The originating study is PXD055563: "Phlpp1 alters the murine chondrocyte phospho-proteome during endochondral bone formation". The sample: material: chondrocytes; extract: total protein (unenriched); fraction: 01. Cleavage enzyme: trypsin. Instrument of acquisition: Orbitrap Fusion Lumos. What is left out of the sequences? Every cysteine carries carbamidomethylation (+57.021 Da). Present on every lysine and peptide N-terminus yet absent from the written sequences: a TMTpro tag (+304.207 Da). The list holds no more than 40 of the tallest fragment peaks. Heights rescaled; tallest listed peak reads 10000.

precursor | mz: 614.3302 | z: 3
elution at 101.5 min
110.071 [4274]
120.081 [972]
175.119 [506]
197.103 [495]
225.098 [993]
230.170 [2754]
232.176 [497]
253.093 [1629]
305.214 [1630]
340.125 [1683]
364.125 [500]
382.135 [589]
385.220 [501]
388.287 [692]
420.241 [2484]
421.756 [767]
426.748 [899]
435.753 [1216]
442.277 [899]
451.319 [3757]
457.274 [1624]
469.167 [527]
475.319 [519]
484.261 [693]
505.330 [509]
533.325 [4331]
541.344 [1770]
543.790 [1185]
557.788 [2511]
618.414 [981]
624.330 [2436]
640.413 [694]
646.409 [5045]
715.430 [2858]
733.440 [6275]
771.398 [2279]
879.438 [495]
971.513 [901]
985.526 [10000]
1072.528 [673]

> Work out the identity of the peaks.
120.08 = imm F; 175.12 = y1; 305.21 = tag ion; 442.28 = y4; 541.34 = y5; 624.33 = b3; 640.41 = y6; 771.40 = b4; 971.51 = y9; 1072.53 = b7

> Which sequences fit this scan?
1) FGDFVSDEVVAPVR, probability 0.99

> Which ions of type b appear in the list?
b3, b4 and b7.

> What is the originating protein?
B-TFIID TATA-box binding protein associated factor 1 (Btaf1, E9QAE3), residues 354 to 367.

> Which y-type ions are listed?
y1, y4, y5, y6 and y9.